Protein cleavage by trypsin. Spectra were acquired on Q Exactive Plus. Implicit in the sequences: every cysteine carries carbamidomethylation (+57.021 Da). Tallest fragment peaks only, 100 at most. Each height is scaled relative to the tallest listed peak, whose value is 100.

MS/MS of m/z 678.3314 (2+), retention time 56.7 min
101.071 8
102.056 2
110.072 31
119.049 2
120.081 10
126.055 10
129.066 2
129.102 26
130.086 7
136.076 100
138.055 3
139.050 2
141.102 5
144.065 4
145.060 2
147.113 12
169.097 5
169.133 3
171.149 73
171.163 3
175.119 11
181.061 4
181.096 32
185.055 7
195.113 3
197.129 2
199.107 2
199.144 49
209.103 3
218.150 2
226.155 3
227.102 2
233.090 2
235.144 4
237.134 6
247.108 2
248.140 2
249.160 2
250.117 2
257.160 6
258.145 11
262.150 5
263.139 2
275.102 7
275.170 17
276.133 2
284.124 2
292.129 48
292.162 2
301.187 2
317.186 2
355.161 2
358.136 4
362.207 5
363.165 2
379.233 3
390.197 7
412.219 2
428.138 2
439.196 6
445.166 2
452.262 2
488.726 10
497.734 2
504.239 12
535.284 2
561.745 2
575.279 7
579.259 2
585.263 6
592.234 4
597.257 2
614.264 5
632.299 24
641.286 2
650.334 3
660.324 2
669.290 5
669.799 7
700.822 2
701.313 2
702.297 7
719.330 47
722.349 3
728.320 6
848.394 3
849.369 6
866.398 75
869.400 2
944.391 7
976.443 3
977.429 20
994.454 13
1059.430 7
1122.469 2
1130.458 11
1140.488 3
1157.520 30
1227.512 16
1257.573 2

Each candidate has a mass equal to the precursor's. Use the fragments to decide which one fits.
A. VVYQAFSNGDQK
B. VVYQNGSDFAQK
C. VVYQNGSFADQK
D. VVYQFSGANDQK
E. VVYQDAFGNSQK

D fits best. Matching the b and y ions to the spectrum gives 10 for A, 9 for B, 10 for C, 14 for D and 9 for E.

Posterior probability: 0.99
Matched peaks: 101.071 immonium Q | 120.081 immonium F | 129.066 int(GA) | 129.102 y1-H2O | 130.086 y1-NH3 | 136.076 immonium Y | 145.060 int(SG) | 147.113 y1 | 171.149 a2 | 199.144 b2 | 235.144 int(VY-CO) | 248.140 int(QF-CO) | 257.160 y2-H2O | 258.145 y2-NH3 | 263.139 int(VY) | 275.170 y2 | 276.133 int(QF) | 292.129 int(YQ) | 358.136 int(NDQ) | 362.207 b3 | 363.165 int(QFS) | 390.197 y3 | 439.196 int(YQF) | 488.726 y9-H2O^2 | 497.734 y9^2 | 504.239 y4 | 575.279 y5 | 579.259 y10^2 | 632.299 y6 | 701.313 y7-H2O | 702.297 y7-NH3 | 719.330 y7 | 848.394 y8-H2O | 849.369 y8-NH3 | 866.398 y8 | 976.443 y9-H2O | 977.429 y9-NH3 | 994.454 y9 | 1140.488 y10-NH3 | 1157.520 y10